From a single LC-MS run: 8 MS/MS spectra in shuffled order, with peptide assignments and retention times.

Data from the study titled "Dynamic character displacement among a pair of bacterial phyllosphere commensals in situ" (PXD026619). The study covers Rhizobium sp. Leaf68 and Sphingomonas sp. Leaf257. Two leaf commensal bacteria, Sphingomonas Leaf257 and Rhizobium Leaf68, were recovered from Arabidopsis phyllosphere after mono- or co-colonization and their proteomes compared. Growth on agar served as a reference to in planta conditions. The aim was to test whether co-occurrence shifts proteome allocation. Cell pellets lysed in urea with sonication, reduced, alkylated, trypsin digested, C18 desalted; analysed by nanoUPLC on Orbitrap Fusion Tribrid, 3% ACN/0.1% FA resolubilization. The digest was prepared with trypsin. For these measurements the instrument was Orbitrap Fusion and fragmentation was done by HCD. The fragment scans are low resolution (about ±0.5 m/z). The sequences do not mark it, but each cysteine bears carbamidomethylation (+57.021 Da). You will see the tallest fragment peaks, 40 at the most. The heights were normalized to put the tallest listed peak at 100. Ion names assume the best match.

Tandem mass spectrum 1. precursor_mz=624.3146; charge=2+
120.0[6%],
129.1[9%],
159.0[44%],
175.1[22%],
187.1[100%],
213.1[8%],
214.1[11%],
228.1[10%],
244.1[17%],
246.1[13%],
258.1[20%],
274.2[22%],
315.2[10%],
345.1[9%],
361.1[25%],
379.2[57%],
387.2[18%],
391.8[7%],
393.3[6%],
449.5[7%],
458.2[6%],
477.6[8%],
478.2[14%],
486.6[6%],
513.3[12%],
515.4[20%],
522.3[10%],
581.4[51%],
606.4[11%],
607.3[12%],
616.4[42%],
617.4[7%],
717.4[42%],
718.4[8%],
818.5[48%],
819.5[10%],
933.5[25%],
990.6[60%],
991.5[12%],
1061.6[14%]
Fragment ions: 175.1 [y1], 274.2 [y2], 387.2 [y3], 515.4 [y4], 616.4 [y5], 717.4 [y6], 818.5 [y7], 933.5 [y8], 990.6 [y9], 1061.6 [y10], 187.1 [b2], 258.1 [b3], 315.2 [b4], 458.2 [y8-H2O(2+)], 486.6 [y9-H2O(2+)], 522.3 [y10-H2O(2+)], 513.3 [b6-H2O], 159.0 [a2], 617.4 [y5 M+1], 718.4 [y6 M+1], 819.5 [y7 M+1], 991.5 [y9 M+1]
ID: DAAGDTTTQIVR (confidence 99%)
Eluted at 28.3 min

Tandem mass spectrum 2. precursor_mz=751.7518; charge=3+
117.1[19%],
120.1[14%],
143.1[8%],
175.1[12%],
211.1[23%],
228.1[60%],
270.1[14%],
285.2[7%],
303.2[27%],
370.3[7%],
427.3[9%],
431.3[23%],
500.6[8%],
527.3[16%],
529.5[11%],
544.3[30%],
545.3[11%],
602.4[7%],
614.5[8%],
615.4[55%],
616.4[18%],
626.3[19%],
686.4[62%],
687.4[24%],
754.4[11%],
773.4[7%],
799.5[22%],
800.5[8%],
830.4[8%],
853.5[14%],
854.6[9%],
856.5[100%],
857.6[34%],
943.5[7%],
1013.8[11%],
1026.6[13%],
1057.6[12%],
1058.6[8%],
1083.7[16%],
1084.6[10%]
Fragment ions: 175.1 [y1], 303.2 [y3], 431.3 [y4], 544.3 [y5], 615.4 [y6], 686.4 [y7], 799.5 [y8], 856.5 [y9], 1026.6 [y11], 1083.7 [y12], 1013.8 [y22(2+)], 228.1 [b2], 754.4 [b8], 853.5 [b9], 427.3 [b9(2+)], 1057.6 [b11], 529.5 [b11(2+)], 614.5 [b13(2+)], 285.2 [y3-H2O], 527.3 [y5-NH3], 211.1 [b2-NH3], 120.1 [immonium F], 545.3 [y5 M+1], 616.4 [y6 M+1], 687.4 [y7 M+1], 800.5 [y8 M+1], 854.6 [b9 M+1], 857.6 [y9 M+1], 1058.6 [b11 M+1], 1084.6 [y12 M+1]
ID: VQPGDSVAVFGLGGIGLAAIQGAR (confidence 99%)
Eluted at 103.9 min

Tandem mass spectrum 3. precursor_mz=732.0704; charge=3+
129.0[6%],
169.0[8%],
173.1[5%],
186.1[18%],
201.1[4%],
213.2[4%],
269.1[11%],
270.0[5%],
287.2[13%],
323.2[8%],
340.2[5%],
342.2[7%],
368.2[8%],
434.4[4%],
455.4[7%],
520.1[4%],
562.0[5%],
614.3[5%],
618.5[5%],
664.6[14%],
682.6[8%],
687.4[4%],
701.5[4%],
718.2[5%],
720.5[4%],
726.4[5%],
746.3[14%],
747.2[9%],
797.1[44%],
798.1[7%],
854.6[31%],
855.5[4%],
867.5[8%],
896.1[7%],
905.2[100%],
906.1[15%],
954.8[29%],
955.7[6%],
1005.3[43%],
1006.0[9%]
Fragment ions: 173.1 [y3(2+)], 614.3 [y6], 867.5 [y9], 434.4 [y9(2+)], 562.0 [y11(2+)], 618.5 [y12(2+)], 682.6 [y13(2+)], 455.4 [y13(3+)], 718.2 [y14(2+)], 746.3 [y15(2+)], 797.1 [y16(2+)], 854.6 [y17(2+)], 905.2 [y18(2+)], 954.8 [y19(2+)], 1005.3 [y20(2+)], 186.1 [b2], 287.2 [b3], 664.6 [b13(2+)], 896.1 [y18-H2O(2+)], 169.0 [b2-NH3], 269.1 [b3-H2O], 368.2 [b4-H2O]
ID: GQTVTDTGAQIRVPVGPATLGR (confidence 99%)
Eluted at 65.6 min

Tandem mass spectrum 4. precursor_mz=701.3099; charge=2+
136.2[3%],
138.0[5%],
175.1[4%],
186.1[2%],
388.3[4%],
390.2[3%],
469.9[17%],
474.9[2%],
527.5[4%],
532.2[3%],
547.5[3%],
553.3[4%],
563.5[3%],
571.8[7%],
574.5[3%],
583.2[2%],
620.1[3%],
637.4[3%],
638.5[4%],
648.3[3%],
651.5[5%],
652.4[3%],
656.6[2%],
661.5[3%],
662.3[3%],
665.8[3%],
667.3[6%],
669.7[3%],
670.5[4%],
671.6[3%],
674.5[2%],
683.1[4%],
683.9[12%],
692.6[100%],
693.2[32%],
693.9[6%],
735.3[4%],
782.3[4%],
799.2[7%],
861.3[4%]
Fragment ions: 175.1 [y1], 390.2 [y4], 553.3 [y5], 667.3 [y6], 782.3 [y7], 469.9 [y8(2+)], 637.4 [y11(2+)], 186.1 [b2], 735.3 [b6], 692.6 [precursor-H2O(2+)], 693.2 [precursor-NH3(2+)], 136.2 [immonium Y]
ID: QGYDRDNYGASR (confidence 99%)
Eluted at 16.2 min

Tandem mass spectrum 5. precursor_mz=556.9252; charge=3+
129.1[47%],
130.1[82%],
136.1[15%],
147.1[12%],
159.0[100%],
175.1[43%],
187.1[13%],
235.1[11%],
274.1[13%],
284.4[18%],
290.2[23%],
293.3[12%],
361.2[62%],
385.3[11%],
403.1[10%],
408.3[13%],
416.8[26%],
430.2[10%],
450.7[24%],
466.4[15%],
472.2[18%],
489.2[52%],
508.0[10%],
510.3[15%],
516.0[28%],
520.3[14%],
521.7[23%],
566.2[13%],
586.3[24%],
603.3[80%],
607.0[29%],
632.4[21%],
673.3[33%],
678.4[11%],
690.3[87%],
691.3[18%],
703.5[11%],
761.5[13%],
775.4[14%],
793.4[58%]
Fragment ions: 175.1 [y1], 290.2 [y2], 361.2 [y3], 489.2 [y4], 603.3 [y5], 690.3 [y6], 520.3 [b4], 678.4 [b6], 793.4 [b7], 472.2 [y4-NH3], 586.3 [y5-NH3], 673.3 [y6-NH3], 775.4 [b7-H2O], 136.1 [immonium Y], 159.0 [immonium W], 691.3 [y6 M+1]
ID: KVYEGTDWSNQADR (confidence 99%)
Eluted at 29.7 min

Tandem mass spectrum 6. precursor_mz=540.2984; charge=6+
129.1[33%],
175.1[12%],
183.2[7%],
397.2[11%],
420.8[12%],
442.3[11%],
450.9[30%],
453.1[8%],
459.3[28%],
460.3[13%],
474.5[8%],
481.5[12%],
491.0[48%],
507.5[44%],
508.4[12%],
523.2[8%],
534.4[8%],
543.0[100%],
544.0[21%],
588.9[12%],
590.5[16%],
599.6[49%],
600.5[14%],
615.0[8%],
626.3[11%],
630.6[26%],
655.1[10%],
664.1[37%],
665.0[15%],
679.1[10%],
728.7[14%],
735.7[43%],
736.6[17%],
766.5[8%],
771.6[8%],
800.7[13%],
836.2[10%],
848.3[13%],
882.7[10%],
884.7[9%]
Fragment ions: 175.1 [y1], 459.3 [y3], 450.9 [y7(2+)], 507.5 [y8(2+)], 543.0 [y9(2+)], 599.6 [y10(2+)], 664.1 [y11(2+)], 728.7 [y12(2+)], 800.7 [y14(2+)], 836.2 [y15(2+)], 884.7 [y16(2+)], 630.6 [b12(2+)], 679.1 [b13(2+)], 735.7 [b14(2+)], 523.2 [b15(3+)], 848.3 [b17(2+)], 442.3 [y3-NH3]
ID: IKDTLKPGTPHAPLPAGSEELALGRLDHFR (confidence 98%)
Eluted at 67.9 min

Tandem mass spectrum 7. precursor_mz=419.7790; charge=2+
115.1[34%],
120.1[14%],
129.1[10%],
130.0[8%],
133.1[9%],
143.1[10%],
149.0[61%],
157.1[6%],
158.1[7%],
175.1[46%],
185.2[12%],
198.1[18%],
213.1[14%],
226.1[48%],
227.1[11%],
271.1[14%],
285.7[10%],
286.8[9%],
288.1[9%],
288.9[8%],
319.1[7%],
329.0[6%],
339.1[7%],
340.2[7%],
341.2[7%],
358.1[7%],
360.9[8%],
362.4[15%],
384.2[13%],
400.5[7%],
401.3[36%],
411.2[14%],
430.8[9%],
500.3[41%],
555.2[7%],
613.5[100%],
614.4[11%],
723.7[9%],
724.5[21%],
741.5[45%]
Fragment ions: 175.1 [y1], 288.1 [y2], 401.3 [y3], 500.3 [y4], 613.5 [y5], 741.5 [y6], 226.1 [b2], 339.1 [b3], 157.1 [y1-H2O], 158.1 [y1-NH3], 271.1 [y2-NH3], 384.2 [y3-NH3], 724.5 [y6-NH3], 198.1 [a2], 614.4 [y5 M+1]
ID: PQLVLIR (confidence 99%)
Eluted at 59.5 min

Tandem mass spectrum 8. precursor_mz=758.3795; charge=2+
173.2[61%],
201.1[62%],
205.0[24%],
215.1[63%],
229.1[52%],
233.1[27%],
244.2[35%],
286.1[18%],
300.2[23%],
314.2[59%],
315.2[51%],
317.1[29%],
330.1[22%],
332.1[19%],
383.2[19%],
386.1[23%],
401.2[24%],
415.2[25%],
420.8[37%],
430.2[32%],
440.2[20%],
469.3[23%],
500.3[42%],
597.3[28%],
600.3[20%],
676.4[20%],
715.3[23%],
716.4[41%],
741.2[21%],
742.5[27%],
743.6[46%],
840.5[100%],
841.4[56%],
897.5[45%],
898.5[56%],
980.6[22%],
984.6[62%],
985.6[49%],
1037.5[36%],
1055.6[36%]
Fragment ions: 244.2 [y2], 743.6 [y7], 840.5 [y8], 420.8 [y8(2+)], 897.5 [y9], 984.6 [y10], 1055.6 [y11], 233.1 [b2], 332.1 [b3], 676.4 [b7], 215.1 [b2-H2O], 314.2 [b3-H2O], 205.0 [a2], 841.4 [y8 M+1], 985.6 [y10 M+1]
ID: MTVEASGPPPAYAPK (confidence 99%)
Eluted at 42.8 min